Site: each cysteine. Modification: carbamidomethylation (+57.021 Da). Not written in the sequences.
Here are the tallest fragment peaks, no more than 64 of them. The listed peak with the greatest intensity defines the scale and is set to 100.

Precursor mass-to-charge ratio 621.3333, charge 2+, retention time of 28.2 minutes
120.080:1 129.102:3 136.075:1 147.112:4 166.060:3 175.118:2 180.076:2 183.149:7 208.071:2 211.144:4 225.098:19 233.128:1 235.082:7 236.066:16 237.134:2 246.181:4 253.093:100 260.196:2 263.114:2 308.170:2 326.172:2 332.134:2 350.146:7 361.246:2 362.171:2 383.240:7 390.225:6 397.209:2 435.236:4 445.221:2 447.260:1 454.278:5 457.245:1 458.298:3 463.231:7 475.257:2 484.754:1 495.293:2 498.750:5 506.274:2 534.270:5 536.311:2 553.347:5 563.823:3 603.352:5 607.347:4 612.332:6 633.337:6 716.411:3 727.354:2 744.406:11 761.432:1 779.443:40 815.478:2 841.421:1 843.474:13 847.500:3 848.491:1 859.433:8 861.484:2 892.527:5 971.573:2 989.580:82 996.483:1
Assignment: DHPLPEVAHVK, probability 99%
Monoisotopic mass: 1240.6564 Da
Share of listed intensity explained: 81%
Protein: Cytochrome c oxidase subunit 4 isoform 1, mitochondrial (COX4I1, P13073)
Measured neutral mass: 1240.652 Da
Ions assigned: {"y1-H2O": 129.102, "y1": 147.112, "int. PL-CO": 183.149, "int. PL": 211.144, "a2": 225.098, "b2-H2O": 235.082, "int. HV": 237.134, "y2": 246.181, "b2": 253.093, "int. VAH": 308.170, "int. PEV": 326.172, "b3-H2O": 332.134, "b3": 350.146, "y3": 383.240, "y7(2+)": 390.225, "int. PEVA": 397.209, "a4": 435.236, "b4-H2O": 445.221, "y4": 454.278, "b4": 463.231, "y9(2+)": 495.293, "b9(2+)": 498.750, "int. PEVAH": 534.270, "int. PLPEV": 536.311, "y5": 553.347, "y10(2+)": 563.823, "int. PLPEVA": 607.347, "parent-H2O(2+)": 612.332, "int. PEVAHV": 633.337, "y7-H2O": 761.432, "y7": 779.443, "b8-H2O": 841.421, "b8": 859.433, "y8": 892.527, "y9-H2O": 971.573, "y9": 989.580, "b9": 996.483}

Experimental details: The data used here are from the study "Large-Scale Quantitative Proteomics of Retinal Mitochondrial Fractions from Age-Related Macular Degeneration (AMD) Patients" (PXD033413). Species: Homo sapiens. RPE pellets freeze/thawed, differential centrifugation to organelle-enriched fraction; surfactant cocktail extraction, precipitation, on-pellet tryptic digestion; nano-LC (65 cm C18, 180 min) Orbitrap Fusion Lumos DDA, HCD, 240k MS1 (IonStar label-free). Experimental condition: material: retinal pigment epithelium, organelle-enriched fraction; clinical group: no AMD (Minnesota Grading System stage 1). The peptides come from proteins digested with trypsin. Note that the instrument was Orbitrap Fusion Lumos.